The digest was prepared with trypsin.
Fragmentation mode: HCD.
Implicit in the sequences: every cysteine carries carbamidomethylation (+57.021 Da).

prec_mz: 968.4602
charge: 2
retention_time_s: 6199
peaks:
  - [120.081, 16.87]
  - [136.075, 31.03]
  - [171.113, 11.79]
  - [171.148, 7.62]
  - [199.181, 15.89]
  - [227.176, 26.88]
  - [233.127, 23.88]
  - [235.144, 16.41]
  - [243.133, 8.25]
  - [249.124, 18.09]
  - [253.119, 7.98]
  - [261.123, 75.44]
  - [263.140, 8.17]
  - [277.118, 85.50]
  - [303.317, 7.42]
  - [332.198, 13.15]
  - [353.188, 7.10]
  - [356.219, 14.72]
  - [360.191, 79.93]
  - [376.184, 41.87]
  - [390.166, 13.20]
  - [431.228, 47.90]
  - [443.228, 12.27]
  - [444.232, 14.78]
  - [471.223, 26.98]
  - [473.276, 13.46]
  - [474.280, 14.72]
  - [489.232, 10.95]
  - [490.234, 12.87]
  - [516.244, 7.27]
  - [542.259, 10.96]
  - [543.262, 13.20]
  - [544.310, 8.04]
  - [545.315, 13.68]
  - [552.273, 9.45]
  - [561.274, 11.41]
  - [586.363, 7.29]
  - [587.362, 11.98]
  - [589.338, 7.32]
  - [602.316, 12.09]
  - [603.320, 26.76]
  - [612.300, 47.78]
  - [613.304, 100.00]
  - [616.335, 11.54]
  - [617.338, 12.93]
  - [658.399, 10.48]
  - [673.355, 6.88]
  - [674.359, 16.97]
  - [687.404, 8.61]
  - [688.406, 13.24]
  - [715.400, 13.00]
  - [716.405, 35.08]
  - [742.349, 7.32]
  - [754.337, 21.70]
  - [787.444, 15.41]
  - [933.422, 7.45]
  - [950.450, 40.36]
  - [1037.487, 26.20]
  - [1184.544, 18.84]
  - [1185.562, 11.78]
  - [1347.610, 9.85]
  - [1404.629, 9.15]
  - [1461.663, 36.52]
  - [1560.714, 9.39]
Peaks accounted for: b2 277.118, int. FSPV 431.228, b3 376.184, y8 950.450, y13 1461.663, imm. Y 136.075, y9 1037.487, y6 754.337, y10 1184.544, a2 249.124, imm. F 120.081, y11 1347.610, y4 552.273, y14 1560.714, y12 1404.629, y8-NH3 933.422
Peptide call: FEVVGGYFSPVSDNYQK
Confidence: high, 99%
Alternatives: none found
Mods: none
Elemental formula: C90H126N20O28
Mass error: +0.4 ppm
Bonds covered: 10 of 16
Neutral mass: 1934.906 Da
Order taken from the database: F1-E2, P10-V11, S12-D13, N14-K17